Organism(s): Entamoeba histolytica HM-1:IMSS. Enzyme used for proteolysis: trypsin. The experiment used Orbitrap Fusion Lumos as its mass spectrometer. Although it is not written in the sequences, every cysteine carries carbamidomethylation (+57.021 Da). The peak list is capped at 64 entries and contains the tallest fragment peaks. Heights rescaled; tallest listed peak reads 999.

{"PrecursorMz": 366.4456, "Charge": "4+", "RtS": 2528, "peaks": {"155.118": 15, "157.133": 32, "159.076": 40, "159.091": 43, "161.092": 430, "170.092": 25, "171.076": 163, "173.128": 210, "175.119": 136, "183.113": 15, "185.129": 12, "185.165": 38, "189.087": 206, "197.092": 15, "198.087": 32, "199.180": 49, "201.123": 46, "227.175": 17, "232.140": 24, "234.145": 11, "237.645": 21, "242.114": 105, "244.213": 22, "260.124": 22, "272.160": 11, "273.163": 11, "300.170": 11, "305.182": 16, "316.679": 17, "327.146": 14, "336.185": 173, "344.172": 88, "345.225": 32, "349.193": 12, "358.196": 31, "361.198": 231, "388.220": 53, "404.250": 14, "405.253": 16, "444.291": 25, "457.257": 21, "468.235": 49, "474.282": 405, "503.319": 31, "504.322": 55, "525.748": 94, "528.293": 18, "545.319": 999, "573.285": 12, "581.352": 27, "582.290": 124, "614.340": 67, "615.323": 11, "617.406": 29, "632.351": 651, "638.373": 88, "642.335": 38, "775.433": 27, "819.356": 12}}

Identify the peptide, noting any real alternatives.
{"VTVIDCHGHVLGR": "99%"}

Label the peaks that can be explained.
y1 +R at 175.119, y2 +G at 232.140, y3 +L at 345.225, y4 +V at 444.291, y5 +H at 581.352, y6 +G at 638.373, y7 +H at 775.433, y7++ at 388.220, y8++ +C at 468.235, y9++ +D at 525.748, y10++ +I at 582.290, b2 +VT at 201.123, y10-H2O++ at 573.285, b2-H2O at 183.113, a2 at 173.128